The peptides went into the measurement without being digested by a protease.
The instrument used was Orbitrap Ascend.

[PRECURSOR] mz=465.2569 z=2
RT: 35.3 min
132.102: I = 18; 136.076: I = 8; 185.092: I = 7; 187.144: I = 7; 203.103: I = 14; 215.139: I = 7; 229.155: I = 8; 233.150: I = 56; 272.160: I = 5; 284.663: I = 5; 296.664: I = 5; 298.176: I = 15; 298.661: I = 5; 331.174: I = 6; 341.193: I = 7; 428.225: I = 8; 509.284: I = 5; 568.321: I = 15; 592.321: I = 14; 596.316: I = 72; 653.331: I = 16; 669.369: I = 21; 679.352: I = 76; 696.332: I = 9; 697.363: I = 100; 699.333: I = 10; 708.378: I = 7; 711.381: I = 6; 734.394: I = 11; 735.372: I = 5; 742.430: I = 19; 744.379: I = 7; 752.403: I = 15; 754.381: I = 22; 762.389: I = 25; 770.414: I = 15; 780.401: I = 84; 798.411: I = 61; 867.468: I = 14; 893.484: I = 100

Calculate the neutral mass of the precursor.
928.499 Da, i.e. (m/z − 1.00728) × 2.

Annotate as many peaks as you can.
y(1) (132.102) | y(2) (233.150) | b(2) (185.092) | b(3) (341.193) | b(4) (428.225) | b(6) (596.316) | b(6)²⁺ (298.661) | b(7) (697.363) | b(8) (798.411) | y(2)-H2O (215.139) | b(7)-H2O (679.352) | b(8)-H2O (780.401) | a(6) (568.321) | a(7) (669.369) | a(8) (770.414) | int TT (203.103) | int PRSPA (509.284)

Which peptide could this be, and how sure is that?
SPRSPATTL
Conf.: firm

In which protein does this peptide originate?
Mucin-12 (MUC12, Q9UKN1), residues 972 to 980.